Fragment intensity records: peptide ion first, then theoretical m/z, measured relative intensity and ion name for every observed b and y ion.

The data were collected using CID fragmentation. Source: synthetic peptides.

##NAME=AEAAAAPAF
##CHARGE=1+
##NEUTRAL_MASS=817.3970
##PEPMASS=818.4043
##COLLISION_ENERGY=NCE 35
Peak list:
(272.124 4%) = b(3)+,
(334.176 23%) = y(3)+,
(343.161 5%) = b(4)+,
(405.213 16%) = y(4)+,
(414.198 11%) = b(5)+,
(476.250 3%) = y(5)+,
(485.235 100%) = b(6)+,
(547.287 3%) = y(6)+,
(582.288 5%) = b(7)+,
(618.325 4%) = y(7)+,
(653.325 24%) = b(8)+

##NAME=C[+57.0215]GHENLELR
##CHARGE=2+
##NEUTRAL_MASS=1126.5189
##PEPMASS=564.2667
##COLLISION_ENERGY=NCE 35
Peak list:
(175.119 3%) = y(1)+,
(288.203 39%) = y(2)+,
(355.118 7%) = b(3)+,
(417.246 8%) = y(3)+,
(455.741 100%) = y(7)++,
(484.161 15%) = b(4)+,
(530.330 7%) = y(4)+,
(598.204 3%) = b(5)+,
(644.373 23%) = y(5)+,
(711.288 7%) = b(6)+,
(773.415 31%) = y(6)+,
(840.331 33%) = b(7)+,
(910.474 7%) = y(7)+,
(953.415 7%) = b(8)+

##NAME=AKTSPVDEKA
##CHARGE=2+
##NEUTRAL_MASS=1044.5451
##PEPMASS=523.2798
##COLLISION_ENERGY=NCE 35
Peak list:
(200.139 17%) = b(2)+,
(218.150 5%) = y(2)+,
(243.140 1%) = b(5)++,
(281.148 4%) = y(5)++,
(301.187 5%) = b(3)+,
(329.674 23%) = y(6)++,
(347.193 51%) = y(3)+,
(373.190 4%) = y(7)++,
(388.219 10%) = b(4)+,
(414.709 9%) = b(8)++,
(462.219 12%) = y(4)+,
(478.756 69%) = b(9)++,
(485.272 9%) = b(5)+,
(487.761 68%) = y(9)++,
(561.288 6%) = y(5)+,
(584.340 5%) = b(6)+,
(658.341 24%) = y(6)+,
(699.367 100%) = b(7)+,
(745.373 23%) = y(7)+,
(828.410 31%) = b(8)+,
(846.420 71%) = y(8)+,
(956.505 1%) = b(9)+

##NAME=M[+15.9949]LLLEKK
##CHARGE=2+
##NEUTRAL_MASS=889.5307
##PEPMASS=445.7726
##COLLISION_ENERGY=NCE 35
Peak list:
(147.113 14%) = y(1)+,
(261.127 38%) = b(2)+,
(275.208 70%) = y(2)+,
(315.713 3%) = y(5)++,
(372.255 3%) = y(6)++,
(374.211 57%) = b(3)+,
(404.250 35%) = y(3)+,
(487.295 11%) = b(4)+,
(517.334 57%) = y(4)+,
(616.337 51%) = b(5)+,
(630.419 100%) = y(5)+,
(743.503 11%) = y(6)+,
(744.432 8%) = b(6)+